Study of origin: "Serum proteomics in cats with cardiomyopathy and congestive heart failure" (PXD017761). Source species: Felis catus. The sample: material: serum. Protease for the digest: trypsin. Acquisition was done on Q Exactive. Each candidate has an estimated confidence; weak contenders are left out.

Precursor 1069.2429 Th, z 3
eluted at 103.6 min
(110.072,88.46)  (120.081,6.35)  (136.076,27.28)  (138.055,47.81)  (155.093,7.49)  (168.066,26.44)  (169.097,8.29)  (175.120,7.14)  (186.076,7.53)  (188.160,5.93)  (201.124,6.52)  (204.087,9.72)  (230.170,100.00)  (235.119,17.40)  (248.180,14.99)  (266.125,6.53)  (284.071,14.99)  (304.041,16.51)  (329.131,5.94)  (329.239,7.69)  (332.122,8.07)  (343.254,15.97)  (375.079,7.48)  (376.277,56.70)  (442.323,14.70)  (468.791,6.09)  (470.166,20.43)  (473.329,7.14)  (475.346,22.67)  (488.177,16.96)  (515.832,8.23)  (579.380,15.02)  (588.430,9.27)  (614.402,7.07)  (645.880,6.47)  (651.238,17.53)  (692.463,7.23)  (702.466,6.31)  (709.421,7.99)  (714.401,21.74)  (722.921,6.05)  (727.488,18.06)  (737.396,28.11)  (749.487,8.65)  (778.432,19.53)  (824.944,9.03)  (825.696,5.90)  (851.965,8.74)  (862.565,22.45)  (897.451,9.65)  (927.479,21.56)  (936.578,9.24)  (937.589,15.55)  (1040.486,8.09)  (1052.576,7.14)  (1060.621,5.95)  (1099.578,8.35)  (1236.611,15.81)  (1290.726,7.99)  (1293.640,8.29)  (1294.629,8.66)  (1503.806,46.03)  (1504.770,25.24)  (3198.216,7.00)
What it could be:
- (tmt)-LVHLGLPAMEHQFPLGPVTSDTQGLYR (confidence 99%)
Modifications: a TMT 6/10/11-plex tag on the N-terminus
Monoisotopic mass: 3204.6957 Da
Error: +3.5 ppm
Bond coverage: 16 of 26
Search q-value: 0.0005
Protein match: Ig-like domain-containing protein (A1BG, A0ABI8APP3)
Order not fixed by the main ion series: P7-A8, M9-E10, P14-L15, P17-V18, T19-D21, T22-Y26
Interpreted peaks:
imm. H 110.072
imm. F 120.081
imm. Y 136.076
y1 175.120
whole tag 230.170
b1 343.254
b2 442.323
b8²⁺ 515.832
b3 579.380
b10²⁺ 645.880
b4 692.463
b11²⁺ 714.401
y6 737.396
b5 749.487
b12²⁺ 778.432
b13²⁺ 851.965
b6 862.565
y9 1040.486
y11 1236.611
b10 1290.726
y12 1293.640
y14 1503.806